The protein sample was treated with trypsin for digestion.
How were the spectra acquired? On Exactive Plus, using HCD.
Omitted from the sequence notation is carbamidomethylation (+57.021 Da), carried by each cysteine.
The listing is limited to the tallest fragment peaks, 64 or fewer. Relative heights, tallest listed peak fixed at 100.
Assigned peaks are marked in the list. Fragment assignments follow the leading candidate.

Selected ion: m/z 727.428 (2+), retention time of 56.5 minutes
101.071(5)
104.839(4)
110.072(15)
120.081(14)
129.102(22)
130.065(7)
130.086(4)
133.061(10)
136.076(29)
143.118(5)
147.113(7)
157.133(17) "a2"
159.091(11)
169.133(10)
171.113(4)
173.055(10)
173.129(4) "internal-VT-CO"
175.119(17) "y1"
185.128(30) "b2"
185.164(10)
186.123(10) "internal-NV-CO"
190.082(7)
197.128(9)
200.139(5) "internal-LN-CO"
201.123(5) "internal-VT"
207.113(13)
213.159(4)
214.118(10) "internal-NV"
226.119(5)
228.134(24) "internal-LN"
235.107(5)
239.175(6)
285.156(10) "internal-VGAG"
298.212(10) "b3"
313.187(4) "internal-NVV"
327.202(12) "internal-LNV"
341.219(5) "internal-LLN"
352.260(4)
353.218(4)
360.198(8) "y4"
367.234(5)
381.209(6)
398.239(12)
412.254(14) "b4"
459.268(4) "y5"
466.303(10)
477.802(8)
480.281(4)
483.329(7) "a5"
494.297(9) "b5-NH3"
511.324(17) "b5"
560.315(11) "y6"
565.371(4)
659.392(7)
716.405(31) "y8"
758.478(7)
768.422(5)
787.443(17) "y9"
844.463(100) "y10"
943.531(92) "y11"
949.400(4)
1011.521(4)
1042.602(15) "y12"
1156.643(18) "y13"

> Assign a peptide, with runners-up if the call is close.
ALLNVVGAGVTVGGAR
Confidence: 99%

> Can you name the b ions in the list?
b2, b3, b4 and b5.

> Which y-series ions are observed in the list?
y1, y4, y5, y6, y8, y9, y10, y11, y12 and y13.

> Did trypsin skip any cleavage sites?
No.

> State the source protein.
NADPH-dependent FMN reductase (Moth_0621, Q2RKT8), residues 111 to 126 (other genes whose proteins hold it: 1).